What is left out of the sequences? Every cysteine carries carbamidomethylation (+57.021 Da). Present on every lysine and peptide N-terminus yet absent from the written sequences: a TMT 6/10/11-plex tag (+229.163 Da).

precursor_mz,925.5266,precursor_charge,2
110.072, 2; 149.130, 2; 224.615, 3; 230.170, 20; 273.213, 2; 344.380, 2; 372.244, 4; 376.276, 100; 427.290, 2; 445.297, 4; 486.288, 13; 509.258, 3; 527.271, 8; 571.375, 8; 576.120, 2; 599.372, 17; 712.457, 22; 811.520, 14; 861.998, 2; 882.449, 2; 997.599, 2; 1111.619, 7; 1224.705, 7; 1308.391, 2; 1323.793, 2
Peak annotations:
* 376.276 = y1 +K
* 372.244 = b2 +AA
* 486.288 = b3 +N
* 599.372 = b4 +I
* 712.457 = b5 +L
* 811.520 = b6 +V
* 273.213 = a1
* 571.375 = a4
* 230.170 = tag ion
Putative IDs:
  AANILVSDTLSCK (prob. 99%)
Modified residues: only the fixed ones | Molecular formula: C74[13C]8H142N18[15N]2O25S | Share of listed intensity explained: 80% | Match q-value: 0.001 | Source protein: Tyrosine-protein kinase Lck (LCK, P06239) | Taxon: Homo sapiens | Precursor neutral mass: 1849.039 Da | Order taken from the database: A1-A2, S7-C12

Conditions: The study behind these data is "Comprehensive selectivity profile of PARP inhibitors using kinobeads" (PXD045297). The biological source of the sample is Homo sapiens. Recorded for this sample: material: lysate mix of HEK293, K-562, HepG2 cells and placenta; method: kinobeads pull-down, TMT labelled. The digestion used trypsin.